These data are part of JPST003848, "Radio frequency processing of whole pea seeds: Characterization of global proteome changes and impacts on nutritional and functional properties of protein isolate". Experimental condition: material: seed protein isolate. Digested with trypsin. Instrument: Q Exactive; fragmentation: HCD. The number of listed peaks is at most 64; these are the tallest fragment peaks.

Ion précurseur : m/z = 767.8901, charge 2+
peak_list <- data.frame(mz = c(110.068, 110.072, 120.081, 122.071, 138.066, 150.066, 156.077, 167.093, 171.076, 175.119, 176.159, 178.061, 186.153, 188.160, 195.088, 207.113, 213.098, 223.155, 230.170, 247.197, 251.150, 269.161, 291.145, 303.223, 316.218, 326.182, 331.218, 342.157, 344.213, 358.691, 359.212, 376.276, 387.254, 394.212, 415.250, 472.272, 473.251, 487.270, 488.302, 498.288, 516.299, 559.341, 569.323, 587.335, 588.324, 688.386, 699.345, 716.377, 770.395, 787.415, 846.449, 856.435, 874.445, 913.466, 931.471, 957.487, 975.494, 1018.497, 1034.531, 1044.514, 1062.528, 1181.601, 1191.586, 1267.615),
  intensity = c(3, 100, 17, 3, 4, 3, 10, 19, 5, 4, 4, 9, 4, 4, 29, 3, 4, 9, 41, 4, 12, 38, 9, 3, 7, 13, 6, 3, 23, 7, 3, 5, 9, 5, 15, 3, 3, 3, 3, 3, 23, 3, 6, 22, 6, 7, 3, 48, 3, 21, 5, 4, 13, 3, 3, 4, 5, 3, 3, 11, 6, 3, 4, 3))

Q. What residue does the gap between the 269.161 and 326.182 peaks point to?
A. The residue matching the gap of 57.021 is glycine (G), residue mass 57.021.

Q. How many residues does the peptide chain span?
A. The peptide has 13 residues.

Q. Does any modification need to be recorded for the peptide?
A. Yes, a TMT 6/10/11-plex tag on the N-terminus.

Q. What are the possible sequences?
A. [TMT6plex]-NATAEASTSFGHL (0.99)

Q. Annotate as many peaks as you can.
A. imm H = 110.072 | imm F = 120.081 | GH-CO internal = 167.093 | GH internal = 195.088 | whole tag = 230.170 | y2-H2O = 251.150 | y2 = 269.161 | a1 = 316.218 | y3 = 326.182 | FGH internal = 342.157 | b1 = 344.213 | a2 = 387.254 | b2 = 415.250 | y4 = 473.251 | a3 = 488.302 | b3-H2O = 498.288 | b3 = 516.299 | a4 = 559.341 | b4-H2O = 569.323 | b4 = 587.335 | a5 = 688.386 | b5-NH3 = 699.345 | b5 = 716.377 | b6-NH3 = 770.395 | b6 = 787.415 | a7 = 846.449 | b7-H2O = 856.435 | b7 = 874.445 | b8-H2O = 957.487 | b8 = 975.494 | a9 = 1034.531 | b9-H2O = 1044.514 | b9 = 1062.528

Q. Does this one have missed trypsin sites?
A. No missed sites.